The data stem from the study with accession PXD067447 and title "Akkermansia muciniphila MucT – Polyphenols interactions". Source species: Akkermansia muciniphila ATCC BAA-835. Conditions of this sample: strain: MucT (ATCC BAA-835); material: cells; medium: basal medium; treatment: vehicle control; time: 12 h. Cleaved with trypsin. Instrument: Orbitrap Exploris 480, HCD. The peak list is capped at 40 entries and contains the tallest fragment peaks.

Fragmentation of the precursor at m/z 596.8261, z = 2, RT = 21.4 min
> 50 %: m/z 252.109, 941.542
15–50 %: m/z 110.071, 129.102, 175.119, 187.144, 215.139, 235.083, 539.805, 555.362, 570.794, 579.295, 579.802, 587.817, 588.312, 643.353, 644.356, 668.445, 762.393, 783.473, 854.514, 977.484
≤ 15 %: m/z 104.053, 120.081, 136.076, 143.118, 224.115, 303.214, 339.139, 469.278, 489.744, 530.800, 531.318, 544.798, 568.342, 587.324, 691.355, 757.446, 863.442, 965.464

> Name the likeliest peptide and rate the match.
1. NHSADLPGIIR [0.99]

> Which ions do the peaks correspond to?
110.071 immonium H
175.119 y1
224.115 a2
235.083 b2-NH3
252.109 b2
339.139 b3
530.800 y10-H2O++
539.805 y10++
555.362 y5
587.817 p-H2O++
588.312 p-NH3++
668.445 y6
783.473 y7
854.514 y8
941.542 y9

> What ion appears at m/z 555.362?
That peak, m/z 555.362, is y5: the last 5 residues (PGIIR), charge 1+.

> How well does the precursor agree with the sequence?
+1.4 ppm, based on a calculated m/z of 596.8253.

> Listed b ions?
b2 and b3.